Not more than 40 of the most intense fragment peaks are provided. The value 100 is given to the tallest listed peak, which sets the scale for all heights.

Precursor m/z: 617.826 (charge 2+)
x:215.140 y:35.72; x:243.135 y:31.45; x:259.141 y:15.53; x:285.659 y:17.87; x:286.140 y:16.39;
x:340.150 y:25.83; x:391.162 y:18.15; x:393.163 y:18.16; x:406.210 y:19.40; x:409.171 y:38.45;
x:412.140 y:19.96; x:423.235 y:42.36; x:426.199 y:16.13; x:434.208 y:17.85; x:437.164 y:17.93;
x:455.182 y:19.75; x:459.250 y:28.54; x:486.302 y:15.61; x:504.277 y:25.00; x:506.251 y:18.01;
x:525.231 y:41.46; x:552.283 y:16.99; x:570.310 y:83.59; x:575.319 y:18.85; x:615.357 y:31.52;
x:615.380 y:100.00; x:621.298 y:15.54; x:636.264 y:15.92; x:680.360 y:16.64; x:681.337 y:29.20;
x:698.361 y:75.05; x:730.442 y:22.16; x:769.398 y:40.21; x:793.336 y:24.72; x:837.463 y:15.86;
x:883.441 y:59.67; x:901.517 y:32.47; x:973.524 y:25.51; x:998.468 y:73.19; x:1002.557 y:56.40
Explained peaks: b4 (391.162) | y4 (504.277) | y6 (730.442) | y8 (901.517) | y9 (1002.557)
Proposed sequence: TMTGNILSLER - high
Modifications: none
Calculated mass: 1233.6387 Da
Matched intensity: 12%
Cleavages seen: 5 of 10
Precursor neutral mass: 1233.637 Da

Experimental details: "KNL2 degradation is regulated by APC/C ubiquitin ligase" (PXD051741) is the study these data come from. Derived from Arabidopsis thaliana. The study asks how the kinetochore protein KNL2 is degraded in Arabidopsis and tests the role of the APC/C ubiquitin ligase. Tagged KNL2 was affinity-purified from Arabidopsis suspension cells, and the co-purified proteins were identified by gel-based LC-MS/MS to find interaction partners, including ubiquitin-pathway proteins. Sample conditions: extract: IgG bead affinity purification, in-gel tryptic digest. Cleaved with trypsin. Analysis was carried out on maXis.